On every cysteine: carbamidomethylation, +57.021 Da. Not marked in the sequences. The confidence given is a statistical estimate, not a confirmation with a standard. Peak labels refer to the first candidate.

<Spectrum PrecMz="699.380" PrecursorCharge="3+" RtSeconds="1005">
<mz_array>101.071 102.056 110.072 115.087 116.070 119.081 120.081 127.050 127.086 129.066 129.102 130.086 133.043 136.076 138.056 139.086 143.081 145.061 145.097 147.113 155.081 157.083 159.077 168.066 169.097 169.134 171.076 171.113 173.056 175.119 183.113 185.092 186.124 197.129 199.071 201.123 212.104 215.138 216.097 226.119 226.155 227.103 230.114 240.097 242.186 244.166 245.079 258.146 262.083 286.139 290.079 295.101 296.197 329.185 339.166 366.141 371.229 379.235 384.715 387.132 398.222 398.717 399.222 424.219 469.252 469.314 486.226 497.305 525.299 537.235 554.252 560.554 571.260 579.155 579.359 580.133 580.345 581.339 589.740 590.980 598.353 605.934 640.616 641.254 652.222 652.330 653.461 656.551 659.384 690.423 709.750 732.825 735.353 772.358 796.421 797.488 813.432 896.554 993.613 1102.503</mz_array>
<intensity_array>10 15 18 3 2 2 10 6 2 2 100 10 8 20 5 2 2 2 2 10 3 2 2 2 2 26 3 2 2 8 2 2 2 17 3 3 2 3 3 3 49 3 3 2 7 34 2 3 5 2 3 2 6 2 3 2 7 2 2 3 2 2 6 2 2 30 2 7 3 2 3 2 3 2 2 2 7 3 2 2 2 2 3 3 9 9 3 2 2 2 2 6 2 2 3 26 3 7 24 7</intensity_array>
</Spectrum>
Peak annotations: y1 +K (147.113), y2 +P (244.166), y4 +PK (469.314), y7 +VTQ (797.488), y8 +V (896.554), y9 +P (993.613), y9²⁺ (497.305), b2 +IK (242.186), b3 +E (371.229), b5 +LN (598.353), b7 +NT (813.432), b9 +CE (1102.503), y1-H2O (129.102), y1-NH3 (130.086), y2-H2O (226.155), b5-H2O (580.345), b5-NH3 (581.339), b7-NH3 (796.421), b7-H2O²⁺ (398.222), b7-NH3²⁺ (398.717), internal PVV (296.197), internal CEP (387.132), internal PVVTQ (525.299), imm. Q (101.071), imm. E (102.056), imm. C(cam) (133.043), b7-NH3²⁺ 13C (399.222)
Interpretation: IKELNNTCEPVVTQPKPK with an M+1 precursor (confidence 90%)
Modifications: only the fixed ones
Molecular formula: C91H155N25O29S
Calculated mass: 2094.1143 Da
Share of listed intensity explained: 58%
Backbone bonds with an ion: 10 of 17

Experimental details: Species: Homo sapiens. Sample conditions: material: breast tissue section, tumor-distant; clinical group: breast adenocarcinoma; method: label-free LC-MS/MS, Q Exactive. Cleaved with trypsin. The method of fragmentation was HCD.